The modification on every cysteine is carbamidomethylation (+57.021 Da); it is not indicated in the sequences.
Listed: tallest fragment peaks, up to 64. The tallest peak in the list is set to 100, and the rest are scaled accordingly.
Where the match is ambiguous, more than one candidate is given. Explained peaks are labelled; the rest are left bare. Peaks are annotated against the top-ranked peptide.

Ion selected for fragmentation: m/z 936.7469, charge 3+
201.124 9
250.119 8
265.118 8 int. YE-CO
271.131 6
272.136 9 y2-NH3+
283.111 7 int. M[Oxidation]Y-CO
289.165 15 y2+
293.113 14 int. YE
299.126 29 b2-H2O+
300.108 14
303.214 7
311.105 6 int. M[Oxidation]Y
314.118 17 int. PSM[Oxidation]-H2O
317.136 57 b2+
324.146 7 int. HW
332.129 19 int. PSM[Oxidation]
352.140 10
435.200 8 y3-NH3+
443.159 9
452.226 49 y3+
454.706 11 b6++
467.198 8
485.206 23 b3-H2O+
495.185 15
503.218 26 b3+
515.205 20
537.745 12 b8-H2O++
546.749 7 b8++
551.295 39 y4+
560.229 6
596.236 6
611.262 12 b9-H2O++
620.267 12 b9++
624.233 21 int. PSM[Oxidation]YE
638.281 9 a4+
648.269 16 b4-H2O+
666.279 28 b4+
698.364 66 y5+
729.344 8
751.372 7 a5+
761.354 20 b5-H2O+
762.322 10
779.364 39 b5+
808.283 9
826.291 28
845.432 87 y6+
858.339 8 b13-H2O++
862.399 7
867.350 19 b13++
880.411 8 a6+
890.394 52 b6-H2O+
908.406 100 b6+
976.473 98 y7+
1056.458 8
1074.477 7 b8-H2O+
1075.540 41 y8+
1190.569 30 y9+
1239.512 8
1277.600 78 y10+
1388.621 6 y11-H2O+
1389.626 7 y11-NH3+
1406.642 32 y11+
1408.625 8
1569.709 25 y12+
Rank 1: [Acetyl]-HHWYLEPSM[Oxidation]YESDVMFFVYNR (80%)
Observed mass: 2807.219 Da

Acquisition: Sampled organism(s): Bombyx mori. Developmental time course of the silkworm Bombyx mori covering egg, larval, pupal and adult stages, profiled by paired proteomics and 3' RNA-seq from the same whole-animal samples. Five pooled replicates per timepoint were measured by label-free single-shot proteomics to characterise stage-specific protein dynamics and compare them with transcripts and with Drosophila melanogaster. Experimental condition: material: whole animal; time: egg, freshly laid (white); stage: egg. Digested with trypsin. MS2 spectra: HCD, acquired on Orbitrap Exploris 480.